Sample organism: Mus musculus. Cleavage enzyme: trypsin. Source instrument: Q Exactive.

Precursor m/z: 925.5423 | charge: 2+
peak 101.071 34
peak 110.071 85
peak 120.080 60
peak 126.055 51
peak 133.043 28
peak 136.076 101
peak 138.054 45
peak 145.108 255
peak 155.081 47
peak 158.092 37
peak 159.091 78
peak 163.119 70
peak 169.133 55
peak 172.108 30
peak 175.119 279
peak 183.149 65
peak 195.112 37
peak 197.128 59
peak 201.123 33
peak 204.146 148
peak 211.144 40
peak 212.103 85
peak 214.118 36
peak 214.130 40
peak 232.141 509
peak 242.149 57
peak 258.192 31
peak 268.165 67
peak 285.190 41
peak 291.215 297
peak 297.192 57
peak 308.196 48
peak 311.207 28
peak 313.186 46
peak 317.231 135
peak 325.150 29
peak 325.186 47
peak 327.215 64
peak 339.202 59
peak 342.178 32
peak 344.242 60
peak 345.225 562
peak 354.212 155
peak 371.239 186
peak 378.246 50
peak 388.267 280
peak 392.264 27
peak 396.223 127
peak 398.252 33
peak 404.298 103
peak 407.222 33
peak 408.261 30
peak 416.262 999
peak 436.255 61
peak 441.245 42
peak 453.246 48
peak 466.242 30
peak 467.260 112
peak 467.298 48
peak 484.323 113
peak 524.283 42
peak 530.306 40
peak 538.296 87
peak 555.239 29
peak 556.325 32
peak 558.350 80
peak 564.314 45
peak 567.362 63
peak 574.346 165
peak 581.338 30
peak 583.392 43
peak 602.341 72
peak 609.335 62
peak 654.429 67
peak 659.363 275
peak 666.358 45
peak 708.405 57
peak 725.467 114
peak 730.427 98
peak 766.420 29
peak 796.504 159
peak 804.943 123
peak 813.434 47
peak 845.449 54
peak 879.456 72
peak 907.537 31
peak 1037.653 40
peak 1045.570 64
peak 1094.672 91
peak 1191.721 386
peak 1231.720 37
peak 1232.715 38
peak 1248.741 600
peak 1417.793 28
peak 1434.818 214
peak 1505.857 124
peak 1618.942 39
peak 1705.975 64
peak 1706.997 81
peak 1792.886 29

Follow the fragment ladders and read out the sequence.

Precursor m/z 925.5423 at 2+ works out to 1849.070 Da neutral mass.

Starting from water plus a proton (19.018), the y series reads from the C-terminus:
y1 175.119: +156.101 = R
y3 371.239: +196.120 = a gap, perhaps P + V
y4 484.323: +113.084 = L/I
y5 583.392: +99.069 = V
y6 654.429: +71.037 = A
y7 725.467: +71.038 = A
y8 796.504: +71.037 = A
y10 1037.653: +241.149 = a gap, perhaps L/I + Q
y11 1094.672: +57.019 = G
y12 1191.721: +97.049 = P
y13 1248.741: +57.020 = G
y14 1434.818: +186.077 = W
y15 1505.857: +71.039 = A
y16 1618.942: +113.085 = L/I
Remainder from the last y ion to MH+: 231.14 = S with the terminal +144.10

b-ion series, N-terminus onward, starting at 1.007 (a proton):
b1 232.141: +231.134 = S with the terminal +144.10
b2 345.225: +113.084 = L/I
b3 416.262: +71.037 = A
b4 602.341: +186.079 = W
b5 659.363: +57.022 = G
b7 813.434: +154.071 = a gap, perhaps G + P

The steps fix [+144.1021]-SLAWGPG[gap 241.149]AAAVL[gap 196.120]R, where a mass stands for residues that they leave open. L stands for leucine or isoleucine, which have the same mass.

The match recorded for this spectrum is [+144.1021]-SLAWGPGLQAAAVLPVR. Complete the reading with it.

241.149 Da is LQ, whose residues add up to 241.143.
196.120 Da is PV, whose residues add up to 196.121.
Calculated mass 1849.070 Da; observed 1849.070 Da.

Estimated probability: 99%
Labelled peaks: immonium Q (101.07), cleaved tag (145.11), int. GP (155.08), y1-NH3 (158.09), immonium W (159.09), int. PV-CO (169.13), y1 (175.12), int. LP-CO (183.15), int. PV (197.13), a1 (204.15), int. LP (211.14), int. GPG (212.10), int. AAA (214.12), b1 (232.14), int. LQ (242.15), int. PGL (268.17), int. LQA (313.19), a2 (317.23), int. GPGL (325.19), b2-H2O (327.22), int. QAAA (342.18), b2 (345.23), y3-NH3 (354.21), y3 (371.24), a3 (388.27), int. PGLQ (396.22), b3-H2O (398.25), b3 (416.26), int. PGLQA (467.26), y4-NH3 (467.30), y4 (484.32), int. PGLQAA (538.30), a4 (574.35), y5 (583.39), b4 (602.34), y6 (654.43), b5 (659.36), y7 (725.47), y8 (796.50), b7 (813.43), y9-NH3 (907.54), y10 (1037.65), y11 (1094.67), y12 (1191.72), y13-NH3 (1231.72), y13-NH3 iso1 (1232.72), y13 (1248.74), y14-NH3 (1417.79), y14 (1434.82), y15 (1505.86), y16 (1618.94)